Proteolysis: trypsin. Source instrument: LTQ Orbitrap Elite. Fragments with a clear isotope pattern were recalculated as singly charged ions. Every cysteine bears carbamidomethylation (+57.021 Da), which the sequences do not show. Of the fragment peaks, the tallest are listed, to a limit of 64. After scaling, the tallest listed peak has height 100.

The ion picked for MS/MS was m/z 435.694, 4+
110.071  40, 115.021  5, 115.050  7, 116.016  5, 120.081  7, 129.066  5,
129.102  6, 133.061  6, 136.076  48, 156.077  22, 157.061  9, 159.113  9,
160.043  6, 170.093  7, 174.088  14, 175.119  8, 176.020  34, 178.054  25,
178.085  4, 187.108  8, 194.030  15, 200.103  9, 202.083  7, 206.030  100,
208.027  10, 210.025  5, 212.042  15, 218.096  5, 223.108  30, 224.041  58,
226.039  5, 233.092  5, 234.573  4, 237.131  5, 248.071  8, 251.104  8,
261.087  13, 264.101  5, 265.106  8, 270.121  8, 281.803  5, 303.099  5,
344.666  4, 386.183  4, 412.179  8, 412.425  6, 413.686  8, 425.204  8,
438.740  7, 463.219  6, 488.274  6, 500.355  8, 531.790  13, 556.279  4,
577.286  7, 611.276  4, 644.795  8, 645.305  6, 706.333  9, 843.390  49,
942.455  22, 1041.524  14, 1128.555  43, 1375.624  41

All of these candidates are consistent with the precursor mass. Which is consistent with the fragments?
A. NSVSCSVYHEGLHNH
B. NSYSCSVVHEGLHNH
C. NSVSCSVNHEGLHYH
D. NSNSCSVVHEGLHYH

NSYSCSVVHEGLHNH, option B. Totals of matched b and y ions: 7 for A, 12 for B, 2 for C and 2 for D.

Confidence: near certain
Fragment ions: 110.071 = Imm-H | 136.076 = Imm-Y | 156.077 = y1 | 159.113 = SV-CO internal | 174.088 = a2 | 187.108 = SV internal | 202.083 = b2 | 223.108 = SY-CO internal | 233.092 = SY-H2O internal | 248.071 = SC internal | 251.104 = SY internal | 270.121 = y2 | 281.803 = y7(3+) | 344.666 = y6-H2O(2+) | 413.686 = y7-NH3(2+) | 463.219 = y8-NH3(2+) | 556.279 = y10-NH3(2+) | 577.286 = y5 | 644.795 = y11(2+) | 706.333 = y6 | 843.390 = y7 | 942.455 = y8 | 1041.524 = y9 | 1128.555 = y10 | 1375.624 = y12